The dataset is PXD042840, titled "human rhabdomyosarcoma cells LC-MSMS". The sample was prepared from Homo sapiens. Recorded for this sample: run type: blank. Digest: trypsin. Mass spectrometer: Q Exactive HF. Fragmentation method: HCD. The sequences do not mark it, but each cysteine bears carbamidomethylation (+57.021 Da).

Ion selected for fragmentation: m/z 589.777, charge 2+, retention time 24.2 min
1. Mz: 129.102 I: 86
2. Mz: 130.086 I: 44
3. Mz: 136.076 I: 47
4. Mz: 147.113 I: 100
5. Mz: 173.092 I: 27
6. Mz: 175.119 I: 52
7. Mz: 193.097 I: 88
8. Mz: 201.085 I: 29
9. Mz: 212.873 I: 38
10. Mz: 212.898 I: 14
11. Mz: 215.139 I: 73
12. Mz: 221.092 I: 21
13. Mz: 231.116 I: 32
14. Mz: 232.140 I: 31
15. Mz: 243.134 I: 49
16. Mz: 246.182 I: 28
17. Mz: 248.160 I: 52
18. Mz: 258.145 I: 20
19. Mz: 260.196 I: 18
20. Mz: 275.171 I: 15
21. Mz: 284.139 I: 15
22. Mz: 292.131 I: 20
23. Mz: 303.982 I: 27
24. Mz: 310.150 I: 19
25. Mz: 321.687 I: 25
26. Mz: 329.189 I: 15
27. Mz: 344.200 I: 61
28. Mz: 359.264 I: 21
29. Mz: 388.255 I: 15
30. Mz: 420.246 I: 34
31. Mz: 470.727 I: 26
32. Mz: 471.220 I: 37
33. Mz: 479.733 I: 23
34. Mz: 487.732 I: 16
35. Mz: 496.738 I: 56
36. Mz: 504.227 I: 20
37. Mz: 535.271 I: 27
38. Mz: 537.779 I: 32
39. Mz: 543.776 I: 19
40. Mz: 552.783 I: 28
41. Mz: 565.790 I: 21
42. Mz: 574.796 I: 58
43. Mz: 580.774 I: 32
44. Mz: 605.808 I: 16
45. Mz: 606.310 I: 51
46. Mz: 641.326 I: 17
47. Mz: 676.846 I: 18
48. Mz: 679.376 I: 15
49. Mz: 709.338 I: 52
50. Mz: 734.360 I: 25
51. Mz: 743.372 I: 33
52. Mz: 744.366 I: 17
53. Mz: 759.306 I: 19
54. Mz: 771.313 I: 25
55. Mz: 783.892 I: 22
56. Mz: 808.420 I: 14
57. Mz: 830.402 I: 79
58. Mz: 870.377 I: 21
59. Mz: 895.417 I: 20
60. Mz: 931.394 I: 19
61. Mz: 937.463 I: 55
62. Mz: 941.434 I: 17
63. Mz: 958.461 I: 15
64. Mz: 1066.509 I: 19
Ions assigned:
y1 +K: 147.113
y2 +T: 248.160
y4 +TA: 420.246
y5 +D: 535.271
y6 +A: 606.310
y7 +H: 743.372
y8 +S: 830.402
y9 +Q: 958.461
y9^2: 479.733
b2 +GY: 221.092
b7: 759.306
b9 +TA: 931.394
y1-18: 129.102
y1-17: 130.086
y9-17: 941.434
y9-18^2: 470.727
y9-17^2: 471.220
a2: 193.097
parent-18^2: 580.774
Y immonium: 136.076
Best candidate: GYQSHADTATK
How sure: 0.99
Modified residues: none
Elemental formula: C49H75N15O19
Bonds covered: 8 of 10
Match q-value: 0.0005
Protein: Eukaryotic translation initiation factor 4E (EIF4E, P06730)
Protein's organism: Homo sapiens
Neutral mass: 1177.539 Da
Cleavage: one end was not made by the enzyme